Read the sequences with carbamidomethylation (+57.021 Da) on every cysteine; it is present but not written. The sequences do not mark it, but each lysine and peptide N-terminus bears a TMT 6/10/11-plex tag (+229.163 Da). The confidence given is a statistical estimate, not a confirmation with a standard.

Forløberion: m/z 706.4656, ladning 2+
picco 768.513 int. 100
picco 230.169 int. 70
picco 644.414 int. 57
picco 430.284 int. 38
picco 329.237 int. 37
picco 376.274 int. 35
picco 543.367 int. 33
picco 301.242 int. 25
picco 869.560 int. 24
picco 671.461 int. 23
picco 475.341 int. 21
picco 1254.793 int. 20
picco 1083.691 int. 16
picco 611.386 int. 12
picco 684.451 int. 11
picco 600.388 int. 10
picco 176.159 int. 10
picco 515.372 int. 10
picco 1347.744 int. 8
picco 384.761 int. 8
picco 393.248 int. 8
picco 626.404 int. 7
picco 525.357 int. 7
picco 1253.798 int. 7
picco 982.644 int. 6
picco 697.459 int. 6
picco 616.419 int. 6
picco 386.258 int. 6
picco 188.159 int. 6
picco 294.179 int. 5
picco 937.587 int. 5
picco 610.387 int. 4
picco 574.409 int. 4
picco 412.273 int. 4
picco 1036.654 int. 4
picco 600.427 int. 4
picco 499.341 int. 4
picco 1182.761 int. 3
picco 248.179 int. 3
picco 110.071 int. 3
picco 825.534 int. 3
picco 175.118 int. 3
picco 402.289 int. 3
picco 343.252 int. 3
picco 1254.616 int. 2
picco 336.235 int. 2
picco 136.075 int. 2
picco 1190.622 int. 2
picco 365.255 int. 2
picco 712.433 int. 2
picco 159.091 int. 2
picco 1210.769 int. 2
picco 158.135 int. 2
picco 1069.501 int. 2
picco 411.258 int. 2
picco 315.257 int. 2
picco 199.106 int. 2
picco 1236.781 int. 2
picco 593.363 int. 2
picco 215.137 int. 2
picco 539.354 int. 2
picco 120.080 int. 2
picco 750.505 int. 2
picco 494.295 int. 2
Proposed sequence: VTITPPVVK
Match confidence: secure, 99%
Elemental formula: C61[13C]8H120N12[15N]2O16 | Monoisotopic mass: 1410.9216 Da | Precursor error: -3.5 ppm | Explained intensity: 79% | Backbone bonds with an ion: 8 of 8 | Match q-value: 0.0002 | Protein: Perl (perl, A0A0F6QLW1) | Location: 1881-1889 | Organism: Nematostella vectensis | Precursor neutral mass: 1410.917 Da | Residues the ladder does not order: none
Fragment matches: [(199.11, "int TP"), (215.14, "int TI"), (230.17, "tag ion"), (294.18, "int PPV"), (301.24, "a1"), (329.24, "b1"), (336.24, "y4++"), (376.27, "y1"), (384.76, "y5++"), (393.25, "int PPVV"), (402.29, "a2"), (412.27, "b2-H2O"), (430.28, "b2"), (475.34, "y2"), (515.37, "a3"), (525.36, "b3-H2O"), (543.37, "b3"), (574.41, "y3"), (616.42, "a4"), (626.40, "b4-H2O"), (644.41, "b4"), (671.46, "y4"), (697.46, "precursor-H2O++"), (768.51, "y5"), (869.56, "y6"), (937.59, "b7"), (982.64, "y7"), (1036.65, "b8"), (1083.69, "y8")]

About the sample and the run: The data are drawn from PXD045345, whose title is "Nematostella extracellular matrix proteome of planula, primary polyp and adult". Sample organism: Nematostella vectensis. The sample: material: decellularized mesoglea (extracellular matrix). Protease for the digest: trypsin. Instrument: Q Exactive.